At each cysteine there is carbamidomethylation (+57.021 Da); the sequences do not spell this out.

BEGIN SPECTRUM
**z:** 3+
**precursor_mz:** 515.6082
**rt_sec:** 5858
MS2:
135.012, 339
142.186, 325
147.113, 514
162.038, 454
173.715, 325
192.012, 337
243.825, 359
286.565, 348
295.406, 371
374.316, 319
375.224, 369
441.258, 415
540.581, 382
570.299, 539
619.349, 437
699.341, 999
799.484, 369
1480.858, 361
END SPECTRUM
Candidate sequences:
1. [+43.0058]-RLQEELNMLVEK - 85%
Cleavages seen: 6 of 11
Protein: 26S proteasome non-ATPase regulatory subunit 2 (LOC113499000, A0A7E5W4C9)
Protein positions: 31-42
Protein's organism: Trichoplusia ni
Neutral mass: 1543.803 Da
Residues the ladder does not order: R1-Q3, L6-N7, M8-L9, V10-E11
Marked peaks:
147.113: y1 +K
375.224: y3 +VE
619.349: y5 +ML
441.258: b3 +[+43.0058]-RLQ
570.299: b4 +E
699.341: b5 +E

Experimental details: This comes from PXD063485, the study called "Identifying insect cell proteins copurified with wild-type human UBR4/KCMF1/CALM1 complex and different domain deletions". The sample analysed here came from Trichoplusia ni. Recorded for this sample: strain: High Five cells; material: purified recombinant human UBR4/KCMF1/CALM1 complex with copurified insect proteins; extract: HisTrap affinity and size-exclusion purification. The peptides come from proteins digested with trypsin. Fragmentation was carried out by HCD, with Orbitrap Exploris 480 as the instrument.